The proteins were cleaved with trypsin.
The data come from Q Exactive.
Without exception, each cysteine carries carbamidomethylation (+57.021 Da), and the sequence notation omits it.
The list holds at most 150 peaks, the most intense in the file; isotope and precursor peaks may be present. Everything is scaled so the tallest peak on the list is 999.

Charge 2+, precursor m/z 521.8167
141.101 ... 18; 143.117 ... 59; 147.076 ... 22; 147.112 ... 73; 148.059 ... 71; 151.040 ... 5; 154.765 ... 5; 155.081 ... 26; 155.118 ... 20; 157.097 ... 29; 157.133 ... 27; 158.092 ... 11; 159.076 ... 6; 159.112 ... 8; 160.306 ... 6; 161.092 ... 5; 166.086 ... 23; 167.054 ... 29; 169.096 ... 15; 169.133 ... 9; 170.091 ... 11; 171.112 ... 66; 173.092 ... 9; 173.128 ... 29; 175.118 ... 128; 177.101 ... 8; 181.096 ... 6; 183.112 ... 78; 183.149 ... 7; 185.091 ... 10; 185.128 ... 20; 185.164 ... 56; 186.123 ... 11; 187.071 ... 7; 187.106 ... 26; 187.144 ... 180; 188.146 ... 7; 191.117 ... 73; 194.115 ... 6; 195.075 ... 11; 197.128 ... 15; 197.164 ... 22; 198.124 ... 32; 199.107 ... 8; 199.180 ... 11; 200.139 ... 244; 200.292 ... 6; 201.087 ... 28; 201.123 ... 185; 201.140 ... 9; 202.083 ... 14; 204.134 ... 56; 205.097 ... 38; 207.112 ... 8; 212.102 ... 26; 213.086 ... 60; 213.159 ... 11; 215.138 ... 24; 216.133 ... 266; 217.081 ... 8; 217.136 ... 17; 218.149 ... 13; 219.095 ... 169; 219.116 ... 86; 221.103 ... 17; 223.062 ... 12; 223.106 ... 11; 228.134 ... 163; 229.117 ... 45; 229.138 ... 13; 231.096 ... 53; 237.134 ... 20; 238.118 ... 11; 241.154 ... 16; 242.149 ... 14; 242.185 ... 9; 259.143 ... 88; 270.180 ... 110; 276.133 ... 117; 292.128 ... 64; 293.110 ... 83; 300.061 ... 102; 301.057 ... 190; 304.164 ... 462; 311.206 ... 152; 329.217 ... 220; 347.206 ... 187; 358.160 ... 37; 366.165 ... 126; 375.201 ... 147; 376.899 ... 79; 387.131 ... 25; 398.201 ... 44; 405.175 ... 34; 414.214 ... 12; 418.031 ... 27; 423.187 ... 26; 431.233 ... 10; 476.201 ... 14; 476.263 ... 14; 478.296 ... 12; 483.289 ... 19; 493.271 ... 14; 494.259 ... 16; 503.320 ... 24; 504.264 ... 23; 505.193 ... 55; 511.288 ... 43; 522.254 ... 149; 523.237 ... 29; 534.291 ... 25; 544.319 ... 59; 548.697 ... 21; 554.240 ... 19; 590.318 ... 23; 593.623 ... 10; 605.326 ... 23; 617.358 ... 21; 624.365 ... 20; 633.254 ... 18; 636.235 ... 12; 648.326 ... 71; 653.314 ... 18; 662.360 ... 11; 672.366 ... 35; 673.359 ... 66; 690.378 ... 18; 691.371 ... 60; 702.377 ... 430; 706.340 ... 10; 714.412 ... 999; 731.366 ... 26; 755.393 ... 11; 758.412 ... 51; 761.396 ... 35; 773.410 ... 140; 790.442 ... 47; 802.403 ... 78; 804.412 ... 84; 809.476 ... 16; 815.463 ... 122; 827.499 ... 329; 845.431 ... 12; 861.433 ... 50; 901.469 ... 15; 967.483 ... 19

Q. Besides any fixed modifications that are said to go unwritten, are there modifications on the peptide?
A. No, none.

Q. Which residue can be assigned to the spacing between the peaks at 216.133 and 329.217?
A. They sit 113.084 apart, and that matches leucine or isoleucine (L/I) (residue mass 113.084).

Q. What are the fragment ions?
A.
y1 147.112
y2 204.134
y5 503.320
y6 617.358
y7 714.412
y8 827.499
y9^2+ 478.296
b2 216.133
b3 329.217
y2-18 186.123
y2-17 187.106
b2-18 198.124
b2-17 199.107
b3-18 311.206
internal VLG 270.180
internal PNSV 398.201
internal PNSVL 511.288
b2 M+1 217.136

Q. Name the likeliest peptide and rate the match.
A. SKLPNSVLGK
Est. probability: 99%
Competing matches: nothing close

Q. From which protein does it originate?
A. EH domain-containing protein 3 (EHD3, Q9NZN3), residues 474 to 483; it is shared, with other genes numbering 1.

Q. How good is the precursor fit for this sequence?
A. By calculation the m/z is 521.8164, which means an error of +0.6 ppm.